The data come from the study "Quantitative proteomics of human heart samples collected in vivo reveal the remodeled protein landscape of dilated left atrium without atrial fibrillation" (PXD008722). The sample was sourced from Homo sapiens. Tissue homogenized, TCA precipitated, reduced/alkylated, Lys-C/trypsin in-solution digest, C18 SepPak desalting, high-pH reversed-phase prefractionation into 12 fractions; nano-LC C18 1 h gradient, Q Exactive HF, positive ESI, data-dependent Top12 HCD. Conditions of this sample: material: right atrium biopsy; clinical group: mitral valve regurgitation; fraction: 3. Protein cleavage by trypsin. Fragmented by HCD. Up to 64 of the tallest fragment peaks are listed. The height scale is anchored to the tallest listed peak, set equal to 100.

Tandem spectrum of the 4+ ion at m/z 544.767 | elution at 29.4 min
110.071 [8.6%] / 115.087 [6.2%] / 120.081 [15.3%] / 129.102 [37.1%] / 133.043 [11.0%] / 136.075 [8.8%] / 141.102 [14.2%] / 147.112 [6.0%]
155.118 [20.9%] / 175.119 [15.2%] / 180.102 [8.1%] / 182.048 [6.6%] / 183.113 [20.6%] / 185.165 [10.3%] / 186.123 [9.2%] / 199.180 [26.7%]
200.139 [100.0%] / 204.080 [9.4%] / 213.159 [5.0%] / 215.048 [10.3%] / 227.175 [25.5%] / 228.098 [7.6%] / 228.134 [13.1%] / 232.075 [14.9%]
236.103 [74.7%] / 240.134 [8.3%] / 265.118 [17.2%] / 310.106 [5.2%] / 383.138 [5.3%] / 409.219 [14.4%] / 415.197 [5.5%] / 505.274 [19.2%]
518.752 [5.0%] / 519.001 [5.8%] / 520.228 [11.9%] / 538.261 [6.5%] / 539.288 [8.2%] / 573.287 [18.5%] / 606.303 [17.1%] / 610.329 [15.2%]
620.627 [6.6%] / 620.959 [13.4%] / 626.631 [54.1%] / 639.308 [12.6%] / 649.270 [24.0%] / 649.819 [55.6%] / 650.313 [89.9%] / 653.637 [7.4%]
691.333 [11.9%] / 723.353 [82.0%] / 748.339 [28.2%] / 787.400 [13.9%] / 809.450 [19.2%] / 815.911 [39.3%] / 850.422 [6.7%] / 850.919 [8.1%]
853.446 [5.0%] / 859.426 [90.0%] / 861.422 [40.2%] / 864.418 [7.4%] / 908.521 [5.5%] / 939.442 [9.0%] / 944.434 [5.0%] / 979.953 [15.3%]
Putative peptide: NIAC[Carbamidomethyl]SGKFSSDRTITEYAR (prob. 99%)
PTMs: carbamidomethylation on C4 | Theoretical neutral mass: 2175.0379 Da | Backbone bonds with an ion: 14 of 18 | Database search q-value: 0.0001 | Protein match: Glycogen phosphorylase, brain form (PYGB, P11216)
Peak labels:
- 120.081: imm(F)
- 133.043: imm(C(cam))
- 136.075: imm(Y)
- 175.119: y1+
- 186.123: internal GK
- 200.139: a2+
- 204.080: internal AC[Carbamidomethyl]-CO
- 228.134: b2+
- 232.075: internal AC[Carbamidomethyl]
- 409.219: y3+
- 505.274: y8++
- 538.261: y4+
- 573.287: y15+++
- 606.303: y10++
- 626.631: y16+++
- 639.308: y5+
- 649.819: y11++
- 650.313: y17+++
- 723.353: y12++
- 787.400: y13++
- 815.911: y14++
- 850.422: y15-H2O++
- 850.919: y15-NH3++
- 853.446: y7+
- 859.426: y15++
- 939.442: y16++